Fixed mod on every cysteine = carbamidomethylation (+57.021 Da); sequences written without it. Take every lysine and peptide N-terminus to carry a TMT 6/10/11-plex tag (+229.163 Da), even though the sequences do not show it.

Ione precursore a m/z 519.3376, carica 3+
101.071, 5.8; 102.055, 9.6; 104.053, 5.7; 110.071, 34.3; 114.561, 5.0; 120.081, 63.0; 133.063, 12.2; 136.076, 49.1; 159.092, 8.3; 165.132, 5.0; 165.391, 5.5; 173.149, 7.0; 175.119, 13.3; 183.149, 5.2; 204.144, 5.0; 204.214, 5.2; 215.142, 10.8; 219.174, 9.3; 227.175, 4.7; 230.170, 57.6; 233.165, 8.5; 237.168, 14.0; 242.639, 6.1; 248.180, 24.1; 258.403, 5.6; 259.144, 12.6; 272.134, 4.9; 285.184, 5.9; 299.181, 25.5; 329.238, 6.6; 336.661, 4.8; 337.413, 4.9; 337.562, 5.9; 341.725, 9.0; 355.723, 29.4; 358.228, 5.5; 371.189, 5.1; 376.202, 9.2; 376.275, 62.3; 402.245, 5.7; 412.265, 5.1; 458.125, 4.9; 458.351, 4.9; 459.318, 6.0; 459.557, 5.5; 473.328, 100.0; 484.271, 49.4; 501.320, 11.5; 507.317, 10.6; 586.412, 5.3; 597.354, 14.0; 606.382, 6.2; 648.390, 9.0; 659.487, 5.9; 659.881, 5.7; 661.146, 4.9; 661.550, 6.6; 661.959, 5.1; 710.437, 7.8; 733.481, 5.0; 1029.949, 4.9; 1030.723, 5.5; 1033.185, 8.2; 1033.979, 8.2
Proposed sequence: TH[Oxidation]ILLFLPK
Reliability: 75%
Neutral mass: 1554.991 Da
Peak annotations: imm. H (110.071), imm. F (120.081), int. IL (227.175), tag ion (230.170), y2++ (237.168), b2++ (242.639), b3++ (299.181), b4++ (355.723), y1 (376.275), b5++ (412.265), y2 (473.328), b2 (484.271), y3 (586.412), b3 (597.354), b4 (710.437), y4 (733.481)

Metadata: The specimen is from Mus musculus. Experimental condition: material: primary lung fibroblasts; tmt channels: control, hypoosmotic, hyperosmotic, low temperature, high temperature (duplicates) mixed in one run. Peptides were generated by digestion with trypsin. Fragment spectra were generated by HCD and measured on Q Exactive.